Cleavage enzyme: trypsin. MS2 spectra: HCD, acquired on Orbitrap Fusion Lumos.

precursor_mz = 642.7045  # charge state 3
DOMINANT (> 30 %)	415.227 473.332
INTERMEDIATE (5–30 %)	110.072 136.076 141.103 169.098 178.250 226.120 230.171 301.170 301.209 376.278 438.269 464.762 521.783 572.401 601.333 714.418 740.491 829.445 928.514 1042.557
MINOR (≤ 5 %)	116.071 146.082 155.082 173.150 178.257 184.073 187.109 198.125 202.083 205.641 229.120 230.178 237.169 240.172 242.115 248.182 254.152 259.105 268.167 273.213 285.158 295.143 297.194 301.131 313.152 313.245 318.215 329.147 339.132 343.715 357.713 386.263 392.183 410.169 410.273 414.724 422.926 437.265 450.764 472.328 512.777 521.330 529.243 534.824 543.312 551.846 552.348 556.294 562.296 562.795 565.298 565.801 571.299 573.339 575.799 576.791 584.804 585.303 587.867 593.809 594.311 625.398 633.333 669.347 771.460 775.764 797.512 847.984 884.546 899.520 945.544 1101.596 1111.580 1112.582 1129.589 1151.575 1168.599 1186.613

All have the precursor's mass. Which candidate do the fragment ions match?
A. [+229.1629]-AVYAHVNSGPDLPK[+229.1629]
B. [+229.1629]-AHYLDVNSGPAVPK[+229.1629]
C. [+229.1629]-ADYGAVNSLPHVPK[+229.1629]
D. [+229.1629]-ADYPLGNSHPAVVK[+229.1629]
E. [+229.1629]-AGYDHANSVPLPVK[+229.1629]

Candidate B, [+229.1629]-AHYLDVNSGPAVPK[+229.1629]. b and y ions with a match: 4 for A, 23 for B, 5 for C, 2 for D and 3 for E.

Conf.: 0.99
Peak assignments: 376.28 -> y(1) | 473.33 -> y(2) | 237.17 -> y(2)++ | 572.40 -> y(3) | 740.49 -> y(5) | 797.51 -> y(6) | 884.55 -> y(7) | 301.21 -> b(1) | 438.27 -> b(2) | 601.33 -> b(3) | 301.17 -> b(3)++ | 714.42 -> b(4) | 357.71 -> b(4)++ | 829.45 -> b(5) | 415.23 -> b(5)++ | 928.51 -> b(6) | 464.76 -> b(6)++ | 1042.56 -> b(7) | 521.78 -> b(7)++ | 1129.59 -> b(8) | 565.30 -> b(8)++ | 1186.61 -> b(9) | 593.81 -> b(9)++ | 512.78 -> b(7)-H2O++ | 1111.58 -> b(8)-H2O | 556.29 -> b(8)-H2O++ | 1168.60 -> b(9)-H2O | 584.80 -> b(9)-H2O++ | 633.33 -> b(10)-H2O++ | 669.35 -> b(11)-NH3++ | 273.21 -> a(1) | 410.27 -> a(2) | 573.34 -> a(3) | 1101.60 -> a(8) | 141.10 -> PA-CO internal | 155.08 -> GP internal | 169.10 -> PA internal | 184.07 -> NS-H2O internal | 202.08 -> NS internal | 226.12 -> GPA internal | 229.12 -> LD internal | 242.12 -> SGP internal | 259.11 -> NSG internal | 268.17 -> PAV internal | 301.13 -> HY internal | 313.15 -> SGPA internal | 329.15 -> DVN internal | 392.18 -> YLD internal | 529.24 -> HYLD internal | 110.07 -> imm H | 136.08 -> imm Y | 230.17 -> whole tag | 565.80 -> b(8)++ isotope | 585.30 -> b(9)-H2O++ isotope | 1112.58 -> b(8)-H2O isotope